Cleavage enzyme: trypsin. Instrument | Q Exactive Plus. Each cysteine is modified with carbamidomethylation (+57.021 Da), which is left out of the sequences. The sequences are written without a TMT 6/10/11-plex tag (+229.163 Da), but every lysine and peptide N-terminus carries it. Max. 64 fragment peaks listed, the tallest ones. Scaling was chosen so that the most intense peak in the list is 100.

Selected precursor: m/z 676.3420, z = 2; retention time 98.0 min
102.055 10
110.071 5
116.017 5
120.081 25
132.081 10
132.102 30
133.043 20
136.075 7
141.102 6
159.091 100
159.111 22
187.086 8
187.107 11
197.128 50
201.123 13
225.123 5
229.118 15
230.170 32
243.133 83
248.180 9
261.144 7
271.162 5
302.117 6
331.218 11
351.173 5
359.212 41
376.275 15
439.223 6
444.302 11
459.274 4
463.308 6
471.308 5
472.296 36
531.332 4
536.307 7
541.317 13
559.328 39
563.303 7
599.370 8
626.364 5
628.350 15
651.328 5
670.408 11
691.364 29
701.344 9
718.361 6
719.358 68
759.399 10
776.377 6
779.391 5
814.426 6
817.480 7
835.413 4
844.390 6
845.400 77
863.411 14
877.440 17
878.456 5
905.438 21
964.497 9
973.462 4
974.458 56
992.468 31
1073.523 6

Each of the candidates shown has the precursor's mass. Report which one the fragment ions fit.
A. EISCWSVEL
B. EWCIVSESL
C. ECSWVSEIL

The answer is A. Count of matched b and y ions: 8 for A, 2 for B and 2 for C.

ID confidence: 99%
Fragment ions:
m/z 102.06: imm. E
m/z 132.10: y1
m/z 133.04: imm. C(cam)
m/z 159.09: imm. W
m/z 159.11: internal SV-CO
m/z 187.11: internal SV
m/z 201.12: internal IS
m/z 229.12: internal VE
m/z 230.17: tag ion
m/z 243.13: y2-H2O
m/z 261.14: y2
m/z 331.22: a1
m/z 359.21: b1
m/z 444.30: a2
m/z 472.30: b2
m/z 531.33: a3
m/z 541.32: b3-H2O
m/z 559.33: b3
m/z 691.36: a4
m/z 701.34: b4-H2O
m/z 719.36: b4
m/z 877.44: a5
m/z 905.44: b5
m/z 974.46: b6-H2O
m/z 992.47: b6
m/z 1073.52: b7-H2O
Probably mixed in: AGLQAFFWVQDCK, charge 3, m/z 676.70; its peaks: y1 376.28, b3 471.31, y2 536.31, b4 599.37, y3 651.33, b5 670.41, y4 779.39, b6 817.48, y5 878.46